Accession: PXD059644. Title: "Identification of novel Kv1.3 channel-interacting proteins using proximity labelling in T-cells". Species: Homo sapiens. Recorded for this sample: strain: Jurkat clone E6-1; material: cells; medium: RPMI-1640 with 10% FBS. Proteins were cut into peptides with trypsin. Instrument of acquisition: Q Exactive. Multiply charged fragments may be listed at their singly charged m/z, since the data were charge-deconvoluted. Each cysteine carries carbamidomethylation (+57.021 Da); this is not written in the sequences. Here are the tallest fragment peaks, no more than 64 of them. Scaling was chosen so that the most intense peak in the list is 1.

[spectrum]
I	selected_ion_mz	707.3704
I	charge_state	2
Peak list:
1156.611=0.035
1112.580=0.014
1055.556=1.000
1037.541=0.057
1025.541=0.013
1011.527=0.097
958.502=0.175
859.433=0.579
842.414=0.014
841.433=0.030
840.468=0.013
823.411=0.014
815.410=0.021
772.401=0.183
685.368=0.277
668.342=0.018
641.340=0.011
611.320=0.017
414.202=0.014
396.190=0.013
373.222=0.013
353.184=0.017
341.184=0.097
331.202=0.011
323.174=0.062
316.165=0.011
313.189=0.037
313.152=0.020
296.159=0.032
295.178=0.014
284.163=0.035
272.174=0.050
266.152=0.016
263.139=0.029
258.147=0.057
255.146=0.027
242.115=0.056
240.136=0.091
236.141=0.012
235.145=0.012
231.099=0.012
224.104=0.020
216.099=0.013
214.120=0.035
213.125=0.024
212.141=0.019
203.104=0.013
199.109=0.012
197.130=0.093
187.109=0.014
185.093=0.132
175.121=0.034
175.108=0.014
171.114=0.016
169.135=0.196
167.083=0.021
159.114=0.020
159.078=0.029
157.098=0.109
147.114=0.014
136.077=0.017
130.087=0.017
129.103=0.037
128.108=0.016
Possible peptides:
1. VGTTPVSSPSQTPR: 0.99
Mods: none | Formula: C59H100N18O22 | Precursor error: +0.2 ppm | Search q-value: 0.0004 | Taxon: Homo sapiens | Order not shown by the fragments: V1-G2, P9-Q11
What each peak is: 175.121 y1, 272.174 y2, 373.222 y3, 685.368 y6, 772.401 y7, 859.433 y8, 958.502 y9, 1055.556 y10, 1156.611 y11, 157.098 b2, 258.147 b3, 255.146 y2-17, 668.342 y6-17, 842.414 y8-17, 1037.541 y10-18, 240.136 b3-18, 341.184 b4-18, 129.103 a2, 159.078 int GT, 159.114 int VS-28, 167.083 int SP-18, 169.135 int PV-28, 171.114 int TP-28, 175.108 int TT-28, 185.093 int SP, 187.109 int VS, 197.130 int PV, 199.109 int TP, 203.104 int TT, 216.099 int SQ, 266.152 int PVS-18, 284.163 int PVS, 313.152 int PSQ, 414.202 int PSQT